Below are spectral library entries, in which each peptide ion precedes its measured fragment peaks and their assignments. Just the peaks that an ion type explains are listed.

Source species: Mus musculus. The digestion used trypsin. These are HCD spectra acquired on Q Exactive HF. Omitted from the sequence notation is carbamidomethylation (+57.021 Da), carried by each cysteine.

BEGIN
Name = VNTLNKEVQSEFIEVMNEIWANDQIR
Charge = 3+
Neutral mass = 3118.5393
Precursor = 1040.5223
M/Z,INTENSITY,assignment
243.136,7,int IE
244.092,8,int NE
288.202,7,y2
315.166,7,b3
364.151,8,int SEF
375.133,10,int MNE
390.201,8,int EFI
416.262,18,y3
474.200,7,int EVMN
531.289,15,y4
612.812,9,b11-H2O²⁺
621.819,6,b11²⁺
622.321,6,b11²⁺ isotope
645.331,37,y5
686.349,6,b12-H2O²⁺
695.356,12,b12²⁺
716.368,64,y6
799.428,12,b7
816.421,10,b14²⁺
885.416,6,y7-NH3
898.501,16,b8
902.447,100,y7
1015.529,46,y8
1026.556,15,b9
1144.573,20,y9
1241.605,8,y10-NH3
1242.619,18,b11
1258.616,39,y10
1372.656,9,b12-NH3
1389.669,40,y11
1488.720,11,y12
1489.728,11,y12 isotope
1502.790,8,b13
1617.771,12,y13
1631.836,9,b14
1730.883,7,b15
END
Certainty: 99%

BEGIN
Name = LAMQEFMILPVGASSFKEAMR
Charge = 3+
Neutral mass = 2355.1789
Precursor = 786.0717
M/Z,INTENSITY,assignment
169.134,8,int PV-CO
175.119,9,y1
185.128,13,b2
197.128,7,int PV
217.137,7,int MI-CO
245.132,10,int MI
258.109,9,int QE
260.107,17,int MQ
277.118,7,int EF
279.116,14,int FM
377.196,5,y3
389.148,7,int MQE
392.200,13,int FMI
405.177,5,int QEF
408.158,11,int EFM
521.241,7,int EFMI
542.267,9,y10²⁺
640.327,62,y12²⁺
696.869,19,y13²⁺
753.417,6,y14²⁺
818.934,6,y15²⁺
868.440,7,y7
892.471,7,y16²⁺
955.470,13,y8
1026.499,8,y9
1083.524,32,y10
1182.596,9,y11
1279.647,100,y12
1392.726,16,y13
END
Certainty: 90%

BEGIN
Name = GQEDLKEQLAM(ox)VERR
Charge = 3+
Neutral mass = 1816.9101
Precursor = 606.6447
M/Z,INTENSITY,assignment
166.114,37,y2²⁺
169.060,51,b2-NH3
175.119,100,y1
186.087,78,b2
542.298,40,y9-CH4SO²⁺
574.297,45,y9²⁺
638.344,36,y10²⁺
694.885,43,y11²⁺
720.403,41,y12-CH4SO²⁺
752.400,47,y12²⁺
784.927,85,y13-CH4SO²⁺
816.926,74,y13²⁺
END
Certainty: 99%

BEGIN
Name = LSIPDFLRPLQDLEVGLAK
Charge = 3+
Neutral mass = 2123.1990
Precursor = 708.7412
M/Z,INTENSITY,assignment
147.113,9,y1
173.129,13,a2
183.113,8,b2-H2O
185.092,6,int PD-CO
201.123,21,b2
213.087,9,int PD
218.150,17,y2
296.197,13,b3-H2O
331.234,5,y3
388.254,14,y4
487.322,15,y5
604.341,18,y16³⁺
616.371,5,y6
629.338,8,int PDFLR
726.429,8,y13²⁺
729.454,8,y7
799.967,29,y14²⁺
844.482,5,y8
857.481,20,y15²⁺
906.006,100,y16²⁺
962.551,5,y17²⁺
1006.072,7,y18²⁺
1182.671,8,y11
END
Certainty: 99%

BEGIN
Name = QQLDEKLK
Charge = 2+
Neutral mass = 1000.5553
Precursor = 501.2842
M/Z,INTENSITY,assignment
84.045,24,E-H2O immonium
84.081,51,K-NH3 immonium
86.097,71,L/I immonium
101.072,16,a1
102.055,10,E immonium
129.102,100,y1-H2O
130.086,35,y1-NH3
147.113,56,y1
239.114,18,b2-H2O
240.098,43,b2-NH3
242.186,8,y2-H2O
260.196,22,y2
353.182,9,b3-NH3
388.292,13,y3
467.224,12,b4-H2O
486.256,13,int LDEK
492.280,78,precursor-H2O²⁺
492.775,91,precursor-NH3²⁺
517.332,21,y4
632.362,39,y5
724.363,13,b6-H2O
745.442,26,y6
END
Certainty: 99%

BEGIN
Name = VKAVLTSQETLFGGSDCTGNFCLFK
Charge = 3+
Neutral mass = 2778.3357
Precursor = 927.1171
M/Z,INTENSITY,assignment
211.143,26,b2-NH3
294.181,46,y2
567.297,43,y4
714.366,30,y5
885.428,100,y7
986.477,72,y8
1039.585,23,b10-H2O
1057.586,39,b10
1146.499,58,y9
1170.674,52,b11
1261.535,46,y10
1317.747,25,b12
1405.584,40,y12
1444.604,20,y13-H2O
1462.608,100,y13
1609.685,53,y14
END
Certainty: 99%